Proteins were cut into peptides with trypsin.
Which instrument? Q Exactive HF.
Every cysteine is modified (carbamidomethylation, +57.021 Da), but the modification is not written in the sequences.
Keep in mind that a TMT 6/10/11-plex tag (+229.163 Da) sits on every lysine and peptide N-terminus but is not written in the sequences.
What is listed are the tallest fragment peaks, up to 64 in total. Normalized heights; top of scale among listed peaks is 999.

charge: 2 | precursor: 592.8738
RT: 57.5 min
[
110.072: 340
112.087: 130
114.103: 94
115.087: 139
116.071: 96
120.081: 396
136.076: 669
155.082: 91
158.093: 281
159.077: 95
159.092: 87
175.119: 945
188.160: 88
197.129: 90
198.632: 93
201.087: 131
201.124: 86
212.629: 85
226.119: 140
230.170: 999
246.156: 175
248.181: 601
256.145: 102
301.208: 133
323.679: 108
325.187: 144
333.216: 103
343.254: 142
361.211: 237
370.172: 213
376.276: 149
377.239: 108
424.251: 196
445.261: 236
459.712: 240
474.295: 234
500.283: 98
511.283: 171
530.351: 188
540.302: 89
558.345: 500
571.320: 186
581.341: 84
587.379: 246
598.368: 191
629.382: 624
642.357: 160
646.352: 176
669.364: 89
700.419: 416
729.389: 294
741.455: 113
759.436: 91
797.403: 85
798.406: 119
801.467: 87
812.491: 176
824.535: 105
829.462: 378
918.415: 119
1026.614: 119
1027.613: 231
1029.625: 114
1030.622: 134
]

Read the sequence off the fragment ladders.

The precursor ion (m/z 592.8738, charge 2+) has a neutral mass of 1183.733 Da.

The y ions, taken from the C-terminus, build up from water plus a proton (19.018):
y1 175.119: +156.101 = R
y? 598.368: +423.249 = a gap (residues unknown)
y? 824.535: +226.167 = a gap consistent with L/I + L/I
MH+ exceeds the last y ion by 360.21, corresponding to M with the terminal +229.16

The b series is read from the N-terminus and starts from a proton (1.007):
b1 361.211: +360.204 = M with the terminal +229.16
b2 474.295: +113.084 = L/I
b3 587.379: +113.084 = L/I
b5 741.455: +154.076 = maybe G + P; order not shown
b6 812.491: +71.036 = A
Mass difference, last b ion to MH+ minus H2O: 354.24 = a gap (residues unknown)

Across the two ladders, b 812.491 to the complement of y 175.119: 198.14 = a gap consistent with V + V

Combined: MLL[154.076 Da]A[198.14 Da]R. These steps give only the mass of each gap. L stands for leucine or isoleucine, which have the same mass.

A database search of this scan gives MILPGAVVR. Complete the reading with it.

154.076: PG, 154.074 by calculation
198.14: VV, 198.137 by calculation
Whole peptide: calculated 1183.731 Da, measured 1183.733.

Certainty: secure
Ions assigned: {"175.119": "y(1)", "598.368": "y(6)", "824.535": "y(8)", "361.211": "b(1)", "474.295": "b(2)", "587.379": "b(3)", "741.455": "b(5)", "812.491": "b(6)", "158.093": "y(1)-NH3", "581.341": "y(6)-NH3", "333.216": "a(1)", "226.119": "int PGA", "325.187": "int PGAV", "112.087": "imm(R-NH3)", "230.170": "tag ion"}
Probable co-eluting peptide: GHSYEDVLASIEAR, 3+, precursor 592.64. Ions: y(2) 246.156, b(2) 424.251, b(3) 511.283, y(6) 646.352, y(7) 759.436, b(6) 918.415